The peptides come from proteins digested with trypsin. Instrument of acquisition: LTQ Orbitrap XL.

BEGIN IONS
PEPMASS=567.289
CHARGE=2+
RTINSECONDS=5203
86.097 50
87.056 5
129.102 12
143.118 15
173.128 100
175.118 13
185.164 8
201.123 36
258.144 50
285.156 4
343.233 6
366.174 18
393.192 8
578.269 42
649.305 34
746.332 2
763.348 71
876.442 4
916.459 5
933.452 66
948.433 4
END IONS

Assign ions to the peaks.
  175.118 y1
  393.192 y3
  578.269 y5
  649.305 y6
  763.348 y7
  933.452 y9
  201.123 b2
  258.144 b3
  173.128 a2
  285.156 internal GLN
  86.097 imm L/I
  87.056 imm N

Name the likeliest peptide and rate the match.
SLGLNAGQSMR 0.99

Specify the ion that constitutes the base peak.
That's a2 at m/z 173.128, in other words the first 2 residues (SL), charge 1+, minus CO.

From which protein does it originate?
Putative glutamine transport system permease protein GlnP (PP_5023, Q88D06), residues 226 to 236.

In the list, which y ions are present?
y1, y3, y5, y6, y7 and y9.